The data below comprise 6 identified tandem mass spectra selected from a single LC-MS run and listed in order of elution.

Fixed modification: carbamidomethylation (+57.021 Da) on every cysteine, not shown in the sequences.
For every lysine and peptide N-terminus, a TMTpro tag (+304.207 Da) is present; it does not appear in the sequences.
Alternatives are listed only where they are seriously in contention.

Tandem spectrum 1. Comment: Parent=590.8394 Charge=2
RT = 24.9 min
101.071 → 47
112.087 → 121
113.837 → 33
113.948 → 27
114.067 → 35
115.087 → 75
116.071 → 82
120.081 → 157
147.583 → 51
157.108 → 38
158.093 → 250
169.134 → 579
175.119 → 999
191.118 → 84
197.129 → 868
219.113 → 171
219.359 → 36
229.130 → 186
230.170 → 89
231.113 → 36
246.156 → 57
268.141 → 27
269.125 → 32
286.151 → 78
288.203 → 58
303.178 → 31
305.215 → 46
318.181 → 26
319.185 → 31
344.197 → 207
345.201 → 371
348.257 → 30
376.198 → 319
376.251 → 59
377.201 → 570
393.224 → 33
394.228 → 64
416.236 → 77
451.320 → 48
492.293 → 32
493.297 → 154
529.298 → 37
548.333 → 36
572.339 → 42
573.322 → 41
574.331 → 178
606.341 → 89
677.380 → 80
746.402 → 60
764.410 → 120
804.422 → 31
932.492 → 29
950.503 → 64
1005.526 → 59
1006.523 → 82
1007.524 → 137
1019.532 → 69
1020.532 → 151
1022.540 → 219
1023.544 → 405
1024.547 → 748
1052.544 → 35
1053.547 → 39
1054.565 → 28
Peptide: ATEASLQR via the M+1 peak
Conf.: 0.99
Next best: nothing close
Fragment ions: 175.119 [y1], 303.178 [y2], 574.331 [y5], 804.422 [y7], 376.251 [b1], 606.341 [b3], 677.380 [b4], 764.410 [b5], 157.108 [y1-18], 158.093 [y1-17], 286.151 [y2-17], 746.402 [b5-18], 348.257 [a1], 101.071 [Q immonium], 112.087 [R-17 immonium], 305.215 [tag ion]

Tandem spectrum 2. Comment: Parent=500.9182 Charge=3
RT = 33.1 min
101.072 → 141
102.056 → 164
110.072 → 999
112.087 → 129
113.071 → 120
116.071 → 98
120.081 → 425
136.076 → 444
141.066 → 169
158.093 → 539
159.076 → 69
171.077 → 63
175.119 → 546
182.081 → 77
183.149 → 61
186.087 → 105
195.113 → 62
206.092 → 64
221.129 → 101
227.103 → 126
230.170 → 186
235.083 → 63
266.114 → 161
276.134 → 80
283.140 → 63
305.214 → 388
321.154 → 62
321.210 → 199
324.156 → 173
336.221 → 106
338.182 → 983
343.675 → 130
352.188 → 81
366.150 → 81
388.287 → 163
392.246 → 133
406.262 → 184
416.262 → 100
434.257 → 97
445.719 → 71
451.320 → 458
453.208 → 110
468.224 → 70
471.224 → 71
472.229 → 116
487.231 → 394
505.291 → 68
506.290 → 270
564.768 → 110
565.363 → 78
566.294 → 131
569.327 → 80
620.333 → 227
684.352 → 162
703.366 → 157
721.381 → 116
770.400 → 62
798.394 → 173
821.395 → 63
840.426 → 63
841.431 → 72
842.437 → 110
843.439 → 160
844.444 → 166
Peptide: TYN[Deamidated]NHLDYR
Conf.: 0.98
Next best: nothing close
Fragment ions: 175.119 [y1], 338.182 [y2], 453.208 [y3], 566.294 [y4], 406.262 [b1], 569.327 [b2], 684.352 [b3], 798.394 [b4], 158.093 [y1-17], 321.154 [y2-17], 770.400 [a4], 110.072 [H immonium], 112.087 [R-17 immonium], 136.076 [Y immonium], 305.214 [tag ion]

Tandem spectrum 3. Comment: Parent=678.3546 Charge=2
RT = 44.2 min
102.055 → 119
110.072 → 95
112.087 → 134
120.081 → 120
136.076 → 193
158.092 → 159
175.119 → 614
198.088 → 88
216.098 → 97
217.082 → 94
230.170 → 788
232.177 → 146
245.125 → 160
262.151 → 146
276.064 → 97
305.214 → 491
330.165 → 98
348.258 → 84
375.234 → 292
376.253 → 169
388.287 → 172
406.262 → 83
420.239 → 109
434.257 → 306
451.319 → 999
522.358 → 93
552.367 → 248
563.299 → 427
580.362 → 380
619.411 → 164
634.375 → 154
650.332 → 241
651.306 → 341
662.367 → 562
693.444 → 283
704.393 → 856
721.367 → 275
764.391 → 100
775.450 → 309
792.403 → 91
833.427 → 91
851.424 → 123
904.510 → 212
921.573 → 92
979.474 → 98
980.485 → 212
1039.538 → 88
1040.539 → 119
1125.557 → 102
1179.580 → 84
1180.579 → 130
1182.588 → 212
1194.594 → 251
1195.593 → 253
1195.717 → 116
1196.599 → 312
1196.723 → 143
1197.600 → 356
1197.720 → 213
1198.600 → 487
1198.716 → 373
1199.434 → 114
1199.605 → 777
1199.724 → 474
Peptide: ACDLSEISR via the M+1 peak
Conf.: 0.99
Next best: nothing close
Fragment ions: 175.119 [y1], 262.151 [y2], 375.234 [y3], 704.393 [y6], 376.253 [b1], 651.306 [b3], 764.391 [b4], 851.424 [b5], 1180.579 [b8], 158.092 [y1-17], 245.125 [y2-17], 348.258 [a1], 330.165 [internal-LSE], 102.055 [E immonium], 112.087 [R-17 immonium], 305.214 [tag ion]

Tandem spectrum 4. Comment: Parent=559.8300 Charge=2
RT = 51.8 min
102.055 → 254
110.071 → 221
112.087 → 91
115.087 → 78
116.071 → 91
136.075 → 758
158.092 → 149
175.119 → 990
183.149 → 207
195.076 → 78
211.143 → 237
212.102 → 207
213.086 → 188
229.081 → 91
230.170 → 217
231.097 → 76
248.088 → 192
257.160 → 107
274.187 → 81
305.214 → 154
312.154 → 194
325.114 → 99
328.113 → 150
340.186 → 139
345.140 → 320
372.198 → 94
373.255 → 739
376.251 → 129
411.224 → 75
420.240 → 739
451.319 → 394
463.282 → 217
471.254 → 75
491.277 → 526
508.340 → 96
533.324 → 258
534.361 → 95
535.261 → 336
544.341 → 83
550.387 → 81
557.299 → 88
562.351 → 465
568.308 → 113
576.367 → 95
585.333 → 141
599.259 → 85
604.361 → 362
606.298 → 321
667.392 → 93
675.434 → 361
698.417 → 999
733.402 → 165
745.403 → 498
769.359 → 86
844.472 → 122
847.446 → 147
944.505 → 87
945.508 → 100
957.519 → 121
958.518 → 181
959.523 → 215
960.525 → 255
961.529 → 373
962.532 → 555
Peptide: DLPDVVR via the M+1 peak
Conf.: 0.98
Next best: nothing close
Fragment ions: 175.119 [y1], 274.187 [y2], 373.255 [y3], 585.333 [y5], 698.417 [y6], 420.240 [b1], 533.324 [b2], 745.403 [b4], 844.472 [b5], 158.092 [y1-17], 257.160 [y2-17], 471.254 [y4-17], 568.308 [y5-17], 312.154 [internal-PDV], 411.224 [internal-PDVV], 112.087 [R-17 immonium], 305.214 [tag ion]

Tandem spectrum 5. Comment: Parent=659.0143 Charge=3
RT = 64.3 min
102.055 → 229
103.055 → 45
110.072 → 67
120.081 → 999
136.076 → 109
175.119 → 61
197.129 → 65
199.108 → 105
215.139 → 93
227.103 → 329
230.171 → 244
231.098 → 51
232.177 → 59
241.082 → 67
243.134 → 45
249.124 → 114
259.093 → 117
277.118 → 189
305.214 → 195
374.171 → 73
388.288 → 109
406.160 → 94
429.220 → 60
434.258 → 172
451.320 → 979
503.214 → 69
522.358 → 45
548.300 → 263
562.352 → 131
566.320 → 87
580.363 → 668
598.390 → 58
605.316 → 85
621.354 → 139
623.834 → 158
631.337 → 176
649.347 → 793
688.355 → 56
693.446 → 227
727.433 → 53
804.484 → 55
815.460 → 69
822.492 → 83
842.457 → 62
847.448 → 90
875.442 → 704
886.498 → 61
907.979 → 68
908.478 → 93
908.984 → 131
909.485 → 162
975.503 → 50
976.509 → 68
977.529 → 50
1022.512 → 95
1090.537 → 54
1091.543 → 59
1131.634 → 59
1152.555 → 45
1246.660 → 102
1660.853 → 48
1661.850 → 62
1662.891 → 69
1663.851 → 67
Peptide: ENTPEFEELEK via the M+2 peak
Conf.: 0.90
Next best: nothing close
Fragment ions: 451.320 [y1], 580.363 [y2], 693.446 [y3], 822.492 [y4], 434.258 [b1], 548.300 [b2], 649.347 [b3], 875.442 [b5], 1022.512 [b6], 562.352 [y2-18], 804.484 [y4-18], 605.316 [y7-18^2], 631.337 [b3-18], 621.354 [a3], 847.448 [a5], 199.108 [internal-TP], 215.139 [internal-EL-28], 227.103 [internal-PE], 231.098 [internal-EE-28], 241.082 [internal-EE-18], 243.134 [internal-EL], 249.124 [internal-EF-28], 259.093 [internal-EE], 277.118 [internal-EF], 374.171 [internal-PEF], 406.160 [internal-EFE], 503.214 [internal-PEFE], 102.055 [E immonium], 120.081 [F immonium], 305.214 [tag ion]

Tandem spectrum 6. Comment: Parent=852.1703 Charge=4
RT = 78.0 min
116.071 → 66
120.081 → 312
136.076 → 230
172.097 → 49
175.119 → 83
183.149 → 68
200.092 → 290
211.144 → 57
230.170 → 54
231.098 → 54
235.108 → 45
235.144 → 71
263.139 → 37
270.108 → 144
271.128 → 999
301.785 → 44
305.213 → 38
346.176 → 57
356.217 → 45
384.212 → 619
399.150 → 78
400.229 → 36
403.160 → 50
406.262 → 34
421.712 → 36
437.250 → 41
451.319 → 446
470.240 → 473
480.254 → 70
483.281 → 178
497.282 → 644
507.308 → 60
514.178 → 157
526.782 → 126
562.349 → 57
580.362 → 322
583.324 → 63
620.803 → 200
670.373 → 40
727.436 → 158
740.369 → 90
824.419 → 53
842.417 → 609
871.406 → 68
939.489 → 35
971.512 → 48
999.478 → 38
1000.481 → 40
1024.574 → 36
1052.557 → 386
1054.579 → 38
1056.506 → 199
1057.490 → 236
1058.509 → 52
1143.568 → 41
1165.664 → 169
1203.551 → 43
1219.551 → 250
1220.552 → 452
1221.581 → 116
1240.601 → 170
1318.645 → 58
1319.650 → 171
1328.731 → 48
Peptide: TTYGDPLIYVTEN[Deamidated]GFSTPGDEDFEK via the M+1 peak
Conf.: 0.85
Next best: nothing close
Fragment ions: 451.319 [y1], 580.362 [y2], 727.436 [y3], 971.512 [y5], 1143.568 [y7], 1240.601 [y8], 620.803 [y8^2], 406.262 [b1], 507.308 [b2], 670.373 [b3], 842.417 [b5], 939.489 [b6], 1052.557 [b7], 562.349 [y2-18], 824.419 [b5-18], 270.108 [internal-GDP], 399.150 [internal-PGDE], 514.178 [internal-PGDED], 120.081 [F immonium], 136.076 [Y immonium], 305.213 [tag ion]

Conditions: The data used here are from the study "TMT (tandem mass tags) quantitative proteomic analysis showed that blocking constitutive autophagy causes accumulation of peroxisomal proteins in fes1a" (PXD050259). This one is from Arabidopsis thaliana. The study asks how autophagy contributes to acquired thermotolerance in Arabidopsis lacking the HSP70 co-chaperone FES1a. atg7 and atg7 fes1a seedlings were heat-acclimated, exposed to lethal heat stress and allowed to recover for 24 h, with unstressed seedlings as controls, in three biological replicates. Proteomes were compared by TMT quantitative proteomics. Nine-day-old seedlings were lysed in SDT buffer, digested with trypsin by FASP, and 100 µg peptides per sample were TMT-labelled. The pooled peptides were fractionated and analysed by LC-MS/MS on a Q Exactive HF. Protease: trypsin. These are HCD spectra acquired on Q Exactive HF.